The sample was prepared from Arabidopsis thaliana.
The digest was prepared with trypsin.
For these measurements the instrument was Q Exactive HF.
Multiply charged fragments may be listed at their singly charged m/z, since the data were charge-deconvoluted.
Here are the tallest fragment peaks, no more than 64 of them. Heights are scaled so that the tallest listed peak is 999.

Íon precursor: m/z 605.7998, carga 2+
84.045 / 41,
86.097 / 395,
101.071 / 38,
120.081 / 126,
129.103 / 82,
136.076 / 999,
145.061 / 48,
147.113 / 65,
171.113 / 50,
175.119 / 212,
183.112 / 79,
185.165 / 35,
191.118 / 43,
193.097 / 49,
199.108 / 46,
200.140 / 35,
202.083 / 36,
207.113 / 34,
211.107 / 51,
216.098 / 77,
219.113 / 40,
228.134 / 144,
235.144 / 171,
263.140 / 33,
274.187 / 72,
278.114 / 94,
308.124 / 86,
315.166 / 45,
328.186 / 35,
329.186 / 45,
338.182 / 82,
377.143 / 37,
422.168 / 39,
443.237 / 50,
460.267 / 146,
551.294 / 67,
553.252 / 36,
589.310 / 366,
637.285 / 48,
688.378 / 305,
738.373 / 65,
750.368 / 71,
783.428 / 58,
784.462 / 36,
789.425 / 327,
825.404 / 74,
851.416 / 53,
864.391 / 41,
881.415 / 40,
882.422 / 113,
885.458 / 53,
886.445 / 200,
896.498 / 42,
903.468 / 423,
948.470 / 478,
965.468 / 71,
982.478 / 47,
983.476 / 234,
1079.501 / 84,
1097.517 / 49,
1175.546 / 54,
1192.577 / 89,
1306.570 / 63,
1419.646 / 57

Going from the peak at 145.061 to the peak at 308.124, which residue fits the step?
The interval measures 163.063 and matches tyrosine (Y), residue mass 163.063.

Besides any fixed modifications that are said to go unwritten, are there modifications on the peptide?
No, there is none to report.

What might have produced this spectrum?
- SGYNTVEWVR: 90%

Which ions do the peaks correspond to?
84.045 -> immonium E-H2O, 136.076 -> immonium Y, 145.061 -> b2, 175.119 -> y1, 216.098 -> int. NT, 274.187 -> y2, 278.114 -> int. YN, 308.124 -> b3, 315.166 -> int. NTV, 422.168 -> b4, 443.237 -> y3-NH3, 460.267 -> y3, 589.310 -> y4, 688.378 -> y5, 789.425 -> y6, 885.458 -> y7-H2O, 886.445 -> y7-NH3, 903.468 -> y7